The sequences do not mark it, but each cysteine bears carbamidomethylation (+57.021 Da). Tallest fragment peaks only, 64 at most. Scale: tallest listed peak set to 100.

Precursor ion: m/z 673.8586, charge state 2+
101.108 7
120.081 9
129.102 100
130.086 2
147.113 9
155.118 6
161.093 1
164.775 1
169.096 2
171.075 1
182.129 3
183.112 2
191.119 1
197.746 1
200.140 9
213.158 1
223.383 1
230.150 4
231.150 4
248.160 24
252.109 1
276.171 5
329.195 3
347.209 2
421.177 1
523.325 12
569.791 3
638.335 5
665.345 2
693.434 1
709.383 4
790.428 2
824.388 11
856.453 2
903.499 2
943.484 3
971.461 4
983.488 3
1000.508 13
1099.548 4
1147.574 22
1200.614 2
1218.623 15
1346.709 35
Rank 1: KAFGSFADFKTK (99%)
Monoisotopic mass: 1345.7030 Da | Precursor mass error: -0.3 ppm | Share of listed intensity explained: 91% | From protein: Superoxide dismutase (sodA, A0A060HP82) | Residues: 117-128 | Protein's organism: Nitrososphaera viennensis | Neutral mass: 1345.703 Da
Peak assignments:
147.11  y_1
248.16  y_2
523.33  y_4
709.38  y_6
856.45  y_7
943.48  y_8
1000.51  y_9
1147.57  y_10
1218.62  y_11
200.14  b_2
347.21  b_3
638.34  b_6
824.39  b_8
971.46  b_9
1099.55  b_10
1200.61  b_11
129.10  y_1-18
130.09  y_1-17
230.15  y_2-18
983.49  y_9-17
182.13  b_2-18
183.11  b_2-17
329.20  b_3-18
101.11  a_1
665.35  precursor-17^2
1346.71  precursor
276.17  int FK
120.08  F immonium

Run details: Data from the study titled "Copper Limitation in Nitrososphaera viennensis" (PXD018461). organism=Nitrososphaera viennensis EN76. Sample conditions: strain: EN76; material: cells; treatment: copper limitation (TETA chelator); time: 13 days; extract: TRIzol protein extract. The proteins were cleaved with trypsin. Spectrometer: Q Exactive Plus. Processing: isotope clusters collapsed and converted to charge 1; other peaks left as measured.